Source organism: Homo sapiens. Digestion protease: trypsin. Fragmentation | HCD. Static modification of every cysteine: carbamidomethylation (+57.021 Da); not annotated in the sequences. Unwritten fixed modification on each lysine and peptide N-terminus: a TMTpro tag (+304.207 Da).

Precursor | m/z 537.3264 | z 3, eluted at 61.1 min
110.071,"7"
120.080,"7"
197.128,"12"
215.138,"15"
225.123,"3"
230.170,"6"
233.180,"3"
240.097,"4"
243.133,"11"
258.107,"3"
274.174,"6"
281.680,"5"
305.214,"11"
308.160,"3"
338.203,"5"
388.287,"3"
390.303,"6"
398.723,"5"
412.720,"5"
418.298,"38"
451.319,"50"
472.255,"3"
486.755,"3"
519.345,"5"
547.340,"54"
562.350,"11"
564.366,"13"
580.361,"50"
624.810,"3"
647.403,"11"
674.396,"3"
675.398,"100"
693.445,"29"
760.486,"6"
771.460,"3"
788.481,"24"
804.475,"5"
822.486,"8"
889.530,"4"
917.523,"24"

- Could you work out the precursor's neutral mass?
  First m/z − 1.00728, then × 3: 1608.957 Da.

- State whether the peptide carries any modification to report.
  No, none.

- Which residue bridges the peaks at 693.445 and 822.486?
  Here the gap is 129.041, a match for glutamate (E) with its residue mass of 129.043.

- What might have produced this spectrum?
  1) LEQLELEK | firm, 99%

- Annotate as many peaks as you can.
  215.138 [int. LE-28], 225.123 [int. LE-18], 240.097 [int. EQ-18], 243.133 [int. LE], 258.107 [int. EQ], 281.680 [y2-18^2], 305.214 [tag ion], 390.303 [a1], 418.298 [b1], 451.319 [y1], 519.345 [a2], 547.340 [b2], 562.350 [y2-18], 580.361 [y2], 647.403 [a3], 675.398 [b3], 693.445 [y3], 760.486 [a4], 771.460 [b4-17], 788.481 [b4], 804.475 [y4-18], 822.486 [y4], 889.530 [a5], 917.523 [b5]

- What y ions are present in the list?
  y1, y2, y3 and y4.